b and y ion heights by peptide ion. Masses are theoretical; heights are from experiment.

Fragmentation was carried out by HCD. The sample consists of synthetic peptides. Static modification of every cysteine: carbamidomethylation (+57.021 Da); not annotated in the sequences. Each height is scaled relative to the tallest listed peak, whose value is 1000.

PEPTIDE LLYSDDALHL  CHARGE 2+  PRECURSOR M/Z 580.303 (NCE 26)
m_z=132.102 | h=171 | assignment=y1; m_z=227.175 | h=495 | assignment=b2; m_z=269.161 | h=180 | assignment=y2; m_z=382.245 | h=38 | assignment=y3; m_z=467.219 | h=182 | assignment=y8++; m_z=568.309 | h=61 | assignment=y5; m_z=683.336 | h=117 | assignment=y6; m_z=770.368 | h=475 | assignment=y7
m_z=933.431 | h=1000 | assignment=y8; m_z=1028.505 | h=39 | assignment=b9; m_z=1046.515 | h=104 | assignment=y9

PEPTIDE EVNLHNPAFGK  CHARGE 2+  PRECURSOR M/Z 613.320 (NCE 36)
m_z=147.113 | h=286 | assignment=y1; m_z=204.134 | h=813 | assignment=y2; m_z=229.118 | h=230 | assignment=b2; m_z=297.156 | h=30 | assignment=b5++; m_z=317.171 | h=7 | assignment=y6++; m_z=343.161 | h=379 | assignment=b3; m_z=351.203 | h=641 | assignment=y3; m_z=354.177 | h=15 | assignment=b6++
m_z=385.701 | h=206 | assignment=y7++; m_z=402.704 | h=8 | assignment=b7++; m_z=422.240 | h=124 | assignment=y4; m_z=442.243 | h=52 | assignment=y8++; m_z=456.245 | h=60 | assignment=b4; m_z=499.264 | h=104 | assignment=y9++; m_z=519.293 | h=1000 | assignment=y5; m_z=548.799 | h=38 | assignment=y10++
m_z=593.304 | h=213 | assignment=b5; m_z=633.336 | h=412 | assignment=y6; m_z=707.347 | h=335 | assignment=b6; m_z=770.394 | h=383 | assignment=y7; m_z=804.400 | h=37 | assignment=b7; m_z=875.437 | h=102 | assignment=b8; m_z=883.478 | h=87 | assignment=y8; m_z=997.521 | h=129 | assignment=y9
m_z=1022.505 | h=16 | assignment=b9; m_z=1079.527 | h=13 | assignment=b10; m_z=1096.590 | h=6 | assignment=y10

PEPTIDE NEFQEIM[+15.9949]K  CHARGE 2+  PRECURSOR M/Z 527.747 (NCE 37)
m_z=147.113 | h=389 | assignment=y1; m_z=244.093 | h=699 | assignment=b2; m_z=294.148 | h=1000 | assignment=y2; m_z=391.161 | h=211 | assignment=b3; m_z=407.232 | h=455 | assignment=y3; m_z=536.275 | h=422 | assignment=y4; m_z=664.333 | h=305 | assignment=y5; m_z=811.402 | h=372 | assignment=y6
m_z=940.444 | h=21 | assignment=y7

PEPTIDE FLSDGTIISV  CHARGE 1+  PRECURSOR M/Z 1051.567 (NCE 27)
m_z=205.118 | h=25 | assignment=y2; m_z=261.160 | h=82 | assignment=b2; m_z=318.202 | h=46 | assignment=y3; m_z=348.192 | h=48 | assignment=b3; m_z=431.286 | h=39 | assignment=y4; m_z=463.219 | h=126 | assignment=b4; m_z=520.240 | h=64 | assignment=b5; m_z=589.356 | h=27 | assignment=y6
m_z=621.288 | h=572 | assignment=b6; m_z=704.383 | h=27 | assignment=y7; m_z=734.372 | h=1000 | assignment=b7; m_z=791.415 | h=91 | assignment=y8; m_z=847.456 | h=545 | assignment=b8; m_z=904.499 | h=6 | assignment=y9; m_z=934.488 | h=150 | assignment=b9

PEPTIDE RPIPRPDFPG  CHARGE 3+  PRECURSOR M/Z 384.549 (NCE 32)
m_z=173.092 | h=109 | assignment=y2; m_z=254.161 | h=10 | assignment=b2; m_z=310.703 | h=18 | assignment=b5++; m_z=367.245 | h=12 | assignment=b3; m_z=416.743 | h=1000 | assignment=b7++; m_z=490.277 | h=73 | assignment=b8++

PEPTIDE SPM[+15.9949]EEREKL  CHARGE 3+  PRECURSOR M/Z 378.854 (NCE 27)
m_z=132.102 | h=81 | assignment=y1; m_z=185.092 | h=107 | assignment=b2; m_z=260.197 | h=30 | assignment=y2; m_z=273.174 | h=15 | assignment=y4++; m_z=332.127 | h=5 | assignment=b3; m_z=337.695 | h=156 | assignment=y5++; m_z=373.661 | h=6 | assignment=b6++; m_z=389.239 | h=8 | assignment=y3
m_z=402.217 | h=109 | assignment=y6++; m_z=438.182 | h=15 | assignment=b7++; m_z=461.170 | h=21 | assignment=b4; m_z=475.734 | h=554 | assignment=y7++; m_z=502.229 | h=57 | assignment=b8++; m_z=524.261 | h=1000 | assignment=y8++; m_z=545.341 | h=27 | assignment=y4; m_z=674.383 | h=54 | assignment=y5
m_z=803.426 | h=97 | assignment=y6; m_z=950.461 | h=36 | assignment=y7

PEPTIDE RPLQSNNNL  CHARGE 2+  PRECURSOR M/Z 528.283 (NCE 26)
m_z=132.102 | h=138 | assignment=y1; m_z=246.145 | h=263 | assignment=y2; m_z=254.161 | h=310 | assignment=b2; m_z=348.693 | h=36 | assignment=b6++; m_z=360.188 | h=48 | assignment=y3; m_z=367.245 | h=371 | assignment=b3; m_z=405.714 | h=442 | assignment=b7++; m_z=462.736 | h=1000 | assignment=b8++
m_z=495.304 | h=877 | assignment=b4; m_z=561.263 | h=68 | assignment=y5; m_z=582.336 | h=197 | assignment=b5; m_z=689.321 | h=32 | assignment=y6; m_z=696.379 | h=520 | assignment=b6; m_z=810.422 | h=919 | assignment=b7; m_z=924.465 | h=515 | assignment=b8

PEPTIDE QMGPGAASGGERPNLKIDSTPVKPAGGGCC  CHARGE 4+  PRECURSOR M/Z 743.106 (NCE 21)
m_z=179.048 | h=625 | assignment=y1; m_z=260.106 | h=265 | assignment=b2; m_z=317.128 | h=124 | assignment=b3; m_z=339.079 | h=84 | assignment=y2; m_z=501.728 | h=284 | assignment=y10++; m_z=656.658 | h=88 | assignment=b20+++; m_z=712.341 | h=72 | assignment=b15++; m_z=738.365 | h=140 | assignment=y21+++
m_z=757.372 | h=182 | assignment=y22+++; m_z=786.383 | h=309 | assignment=y23+++; m_z=806.328 | h=56 | assignment=y8; m_z=810.062 | h=857 | assignment=y24+++; m_z=833.741 | h=127 | assignment=y25+++; m_z=852.748 | h=154 | assignment=y26+++; m_z=885.099 | h=427 | assignment=y27+++; m_z=890.444 | h=378 | assignment=b18++
m_z=904.106 | h=1000 | assignment=y28+++; m_z=931.125 | h=91 | assignment=b29+++; m_z=933.960 | h=75 | assignment=b19++; m_z=947.786 | h=60 | assignment=y29+++; m_z=984.484 | h=75 | assignment=b20++; m_z=1002.450 | h=301 | assignment=y10

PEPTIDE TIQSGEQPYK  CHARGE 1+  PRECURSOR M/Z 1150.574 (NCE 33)
m_z=147.113 | h=89 | assignment=y1; m_z=215.139 | h=138 | assignment=b2; m_z=310.176 | h=165 | assignment=y2; m_z=343.198 | h=305 | assignment=b3; m_z=407.229 | h=1000 | assignment=y3; m_z=430.230 | h=72 | assignment=b4; m_z=487.251 | h=67 | assignment=b5; m_z=535.287 | h=184 | assignment=y4
m_z=616.294 | h=322 | assignment=b6; m_z=664.330 | h=90 | assignment=y5; m_z=721.352 | h=258 | assignment=y6; m_z=744.352 | h=164 | assignment=b7; m_z=808.384 | h=361 | assignment=y7; m_z=936.442 | h=161 | assignment=y8; m_z=1004.468 | h=52 | assignment=b9; m_z=1049.526 | h=33 | assignment=y9